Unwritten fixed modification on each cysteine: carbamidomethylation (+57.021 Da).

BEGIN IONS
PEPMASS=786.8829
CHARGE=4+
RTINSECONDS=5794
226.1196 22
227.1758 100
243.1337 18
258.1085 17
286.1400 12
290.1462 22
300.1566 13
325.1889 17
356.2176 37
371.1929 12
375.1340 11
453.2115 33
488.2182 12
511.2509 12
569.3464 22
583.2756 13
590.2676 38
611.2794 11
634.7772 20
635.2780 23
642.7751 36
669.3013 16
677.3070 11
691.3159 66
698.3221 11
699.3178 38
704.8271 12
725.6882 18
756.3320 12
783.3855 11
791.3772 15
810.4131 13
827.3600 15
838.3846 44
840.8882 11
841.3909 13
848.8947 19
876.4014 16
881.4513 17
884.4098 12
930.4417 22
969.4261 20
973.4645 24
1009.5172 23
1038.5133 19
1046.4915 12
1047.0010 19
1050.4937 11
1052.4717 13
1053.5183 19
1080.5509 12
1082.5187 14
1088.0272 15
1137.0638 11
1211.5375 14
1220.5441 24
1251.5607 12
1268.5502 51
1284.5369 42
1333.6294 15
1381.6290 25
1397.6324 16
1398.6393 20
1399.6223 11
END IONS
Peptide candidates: {"LLEMNLMHAPQVADAILGNQM(+15.99)FTHYDR": 0.98}
Formula: C137H214N38O41S3 | Mass error: +1.1 ppm | Matched intensity: 60% | Backbone bonds with an ion: 14 of 26 | Precursor neutral mass: 3143.502 Da | Order not fixed by the main ion series: M4-A9, P10-V12, A15-I16, G18-Q20, D26-R27
Explained peaks:
int(PQ) 226.1196
b2 227.1758
int(LE) 243.1337
int(ADA) 258.1085
int(VAD) 286.1400
y2 290.1462
int(DAI) 300.1566
int(PQV) 325.1889
b3 356.2176
int(ADAI) 371.1929
int(EMN) 375.1340
y3 453.2115
int(LEMN) 488.2182
int(PQVAD) 511.2509
y4 590.2676
y10(2+) 642.7751
y5 691.3159
y11(2+) 699.3178
y13(2+) 791.3772
y6 838.3846
y14(2+) 848.8947
y15(2+) 884.4098
y24(3+) 930.4417
y18(2+) 1046.4915
y18(2+)+i 1047.0010
b9 1053.5183
b20(2+) 1080.5509
y10-CH4SO 1220.5441
y10 1284.5369
y11-CH4SO 1333.6294
y11 1397.6324
y11+i 1398.6393
Probable co-eluting peptide: IRDEDKESTFGYVHGVSGPVVTACDMAGAAMYELVR [z=5] - y6 810.4131, y7 881.4513, b8 973.4645, y9 1009.5172

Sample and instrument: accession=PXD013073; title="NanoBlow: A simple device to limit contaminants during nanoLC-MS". The sample analysed here came from Mus musculus. Conditions of this sample: material: brain tryptic digest; dose: 100 ng peptide injected. Digest: trypsin. Peptides were fragmented with HCD and the spectra were recorded on Q Exactive.